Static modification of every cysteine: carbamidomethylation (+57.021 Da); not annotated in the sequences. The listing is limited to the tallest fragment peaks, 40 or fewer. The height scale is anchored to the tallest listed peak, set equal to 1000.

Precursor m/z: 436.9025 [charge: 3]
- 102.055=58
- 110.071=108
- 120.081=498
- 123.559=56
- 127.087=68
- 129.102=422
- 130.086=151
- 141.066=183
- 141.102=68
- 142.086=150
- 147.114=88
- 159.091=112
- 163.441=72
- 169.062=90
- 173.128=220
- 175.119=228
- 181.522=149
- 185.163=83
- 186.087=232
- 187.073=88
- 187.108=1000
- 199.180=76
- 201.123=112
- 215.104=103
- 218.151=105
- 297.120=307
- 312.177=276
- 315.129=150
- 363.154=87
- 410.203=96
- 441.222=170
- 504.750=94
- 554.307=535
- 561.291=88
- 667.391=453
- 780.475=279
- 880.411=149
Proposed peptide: DVEGQLLLEHR (near certain)
Theoretical neutral mass: 1307.6834 Da
Error: +1.8 ppm
Share of listed intensity explained: 57%
Bond coverage: 7 of 10
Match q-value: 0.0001
Protein: Transmembrane protein (TGME49_272390, S8G9X7)
Position in protein: 469-479
Organism: Toxoplasma gondii
Observed mass: 1307.686 Da
Order not fixed by the main ion series: D1-V2, E3-Q5
Explained peaks:
- 102.055=58 E immonium
- 110.071=108 H immonium
- 120.081=498 none
- 123.559=56 none
- 127.087=68 none
- 129.102=422 none
- 130.086=151 none
- 141.066=183 none
- 141.102=68 none
- 142.086=150 none
- 147.114=88 none
- 159.091=112 none
- 163.441=72 none
- 169.062=90 int EG-H2O
- 173.128=220 none
- 175.119=228 y1
- 181.522=149 none
- 185.163=83 none
- 186.087=232 int GQ
- 187.073=88 int EG
- 187.108=1000 a2
- 199.180=76 none
- 201.123=112 none
- 215.104=103 b2
- 218.151=105 none
- 297.120=307 int EGQ-H2O
- 312.177=276 y2
- 315.129=150 int EGQ
- 363.154=87 none
- 410.203=96 none
- 441.222=170 y3
- 504.750=94 none
- 554.307=535 y4
- 561.291=88 none
- 667.391=453 y5
- 780.475=279 y6
- 880.411=149 none

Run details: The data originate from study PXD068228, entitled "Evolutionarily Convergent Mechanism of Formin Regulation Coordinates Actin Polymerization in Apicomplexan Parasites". Sample source (organism): Toxoplasma gondii ME49. Conditions of this sample: strain: ME49; extract: in-gel tryptic digest. Cleavage enzyme: trypsin. The instrument in this experiment was Orbitrap Eclipse.